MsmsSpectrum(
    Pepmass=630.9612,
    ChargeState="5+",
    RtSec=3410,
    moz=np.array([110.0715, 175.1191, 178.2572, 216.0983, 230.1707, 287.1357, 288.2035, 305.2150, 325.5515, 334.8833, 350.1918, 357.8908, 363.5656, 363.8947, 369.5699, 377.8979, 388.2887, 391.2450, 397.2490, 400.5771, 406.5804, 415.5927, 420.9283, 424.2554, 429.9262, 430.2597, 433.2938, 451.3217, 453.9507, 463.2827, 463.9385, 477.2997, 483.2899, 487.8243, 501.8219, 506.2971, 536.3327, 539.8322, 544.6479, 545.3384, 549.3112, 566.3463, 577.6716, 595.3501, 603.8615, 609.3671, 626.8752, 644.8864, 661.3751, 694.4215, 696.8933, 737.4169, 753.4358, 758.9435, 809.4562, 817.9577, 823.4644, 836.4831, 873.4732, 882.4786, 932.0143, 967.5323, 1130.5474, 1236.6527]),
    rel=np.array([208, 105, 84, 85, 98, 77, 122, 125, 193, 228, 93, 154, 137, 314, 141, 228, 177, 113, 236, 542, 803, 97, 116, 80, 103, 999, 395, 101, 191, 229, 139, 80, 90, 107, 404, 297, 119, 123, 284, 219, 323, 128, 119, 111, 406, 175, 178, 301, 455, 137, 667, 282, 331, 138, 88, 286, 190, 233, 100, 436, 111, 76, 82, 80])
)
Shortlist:
#1 [TMTpro]-QK[TMTpro]HSQAVEELADQLEQTK[TMTpro]R (prob. 0.99)
Mods: a TMTpro tag on the N-terminus, a TMTpro tag on K2 and a TMTpro tag on K18
Elemental formula: C117[13C]21H231N33[15N]6O43
Theoretical neutral mass: 3149.7615 Da
Mass error: +2.6 ppm
Intensity explained: 65%
Protein match: Myosin-9 (Myh9, Q8VDD5)
Taxon: Mus musculus
Observed mass: 3149.770 Da
Annotation: y1 at 175.12, y5^2+ at 483.29, y6^2+ at 539.83, y7^2+ at 603.86, y8^2+ at 661.38, y9^2+ at 696.89, y10^2+ at 753.44, y11^2+ at 817.96, y12^2+ at 882.48, y13^2+ at 932.01, y14^2+ at 967.53, b2^2+ at 433.29, b3^2+ at 501.82, b3^3+ at 334.88, b4^2+ at 545.34, b4^3+ at 363.89, b5^2+ at 609.37, b5^3+ at 406.58, b6^2+ at 644.89, b6^3+ at 430.26, b7^2+ at 694.42, b7^3+ at 463.28, b8^2+ at 758.94, b8^3+ at 506.30, b9^2+ at 823.46, b9^3+ at 549.31, y7-NH3^2+ at 595.35, y12-H2O^2+ at 873.47, b4-H2O^2+ at 536.33, int. SQ at 216.10, int. SQA at 287.14, imm H at 110.07, cleaved tag at 305.22

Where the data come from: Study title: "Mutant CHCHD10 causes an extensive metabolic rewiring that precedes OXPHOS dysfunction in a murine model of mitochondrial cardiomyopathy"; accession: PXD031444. Organism: Mus musculus. Recorded for this sample: material: heart. Proteins were proteolysed with trypsin. Fragment spectra were generated by HCD and measured on Orbitrap Fusion Lumos.